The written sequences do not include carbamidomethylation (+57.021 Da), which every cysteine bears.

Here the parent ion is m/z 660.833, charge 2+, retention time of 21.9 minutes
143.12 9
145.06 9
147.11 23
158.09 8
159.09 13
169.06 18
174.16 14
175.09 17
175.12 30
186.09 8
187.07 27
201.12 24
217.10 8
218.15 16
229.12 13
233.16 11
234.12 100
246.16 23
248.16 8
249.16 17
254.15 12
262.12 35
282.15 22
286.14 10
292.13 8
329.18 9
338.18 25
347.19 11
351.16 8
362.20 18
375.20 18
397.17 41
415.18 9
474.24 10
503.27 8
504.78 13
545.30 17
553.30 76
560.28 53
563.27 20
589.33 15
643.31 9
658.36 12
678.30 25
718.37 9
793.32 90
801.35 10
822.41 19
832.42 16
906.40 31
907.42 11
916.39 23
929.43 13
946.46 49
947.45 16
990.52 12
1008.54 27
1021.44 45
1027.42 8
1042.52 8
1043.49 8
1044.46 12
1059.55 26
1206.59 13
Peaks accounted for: {"y1": 147.11, "y2": 248.16, "y3": 362.20, "y5": 589.33, "y6": 718.37, "y7": 832.42, "y8": 946.46, "y9": 1059.55, "b2": 262.12, "b3": 375.20, "y8-NH3": 929.43, "y9-NH3": 1042.52, "a2": 234.12, "int(INT)": 329.18}
Interpretation: NFINNENINTK
Confidence: firm, 99%
Theoretical neutral mass: 1319.6470 Da | Neutral mass: 1319.651 Da
Likely interfering peptide: EGLDIDDSEEAK [z=2] - b2 187.07, y2 218.15, y3 347.19, b4 415.18, y5 563.27, y7 793.32, y8 906.40, y9 1021.44

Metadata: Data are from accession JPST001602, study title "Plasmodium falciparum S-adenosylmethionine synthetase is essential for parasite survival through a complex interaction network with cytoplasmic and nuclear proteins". Conditions of this sample: organism: Plasmodium falciparum; strain: NF54; extract: streptavidin pull-down of biotinylated proteins; method: nanoLC-MS/MS Orbitrap Exploris 480 DDA positive mode. The digestion used trypsin. Fragmented using HCD.